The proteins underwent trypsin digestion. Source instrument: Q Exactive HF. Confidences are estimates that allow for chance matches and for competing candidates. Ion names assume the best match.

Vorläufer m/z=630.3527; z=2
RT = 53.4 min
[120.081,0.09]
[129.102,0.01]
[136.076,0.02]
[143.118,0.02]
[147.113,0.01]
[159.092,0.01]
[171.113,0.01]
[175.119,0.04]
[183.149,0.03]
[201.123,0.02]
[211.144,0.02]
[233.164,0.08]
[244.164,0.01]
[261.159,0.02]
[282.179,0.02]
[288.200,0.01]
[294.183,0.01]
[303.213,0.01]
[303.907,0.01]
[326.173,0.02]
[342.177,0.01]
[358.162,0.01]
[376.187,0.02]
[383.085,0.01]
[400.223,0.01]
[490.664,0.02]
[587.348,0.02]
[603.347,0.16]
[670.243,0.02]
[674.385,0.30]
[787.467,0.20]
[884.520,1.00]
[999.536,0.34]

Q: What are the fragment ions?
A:
- 120.081: immonium F
- 175.119: y1
- 183.149: PL-CO internal
- 211.144: PL internal
- 233.164: a2
- 261.159: b2
- 282.179: PLA internal
- 326.173: LDP internal
- 376.187: b3
- 400.223: y3-NH3
- 603.347: y5
- 674.385: y6
- 787.467: y7
- 884.520: y8
- 999.536: y9

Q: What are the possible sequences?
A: FLDPLASVLER, very strong, 99%

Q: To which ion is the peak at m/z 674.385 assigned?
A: The peak at m/z 674.385 comes from y6, that is, the last 6 residues (ASVLER), charge 1+.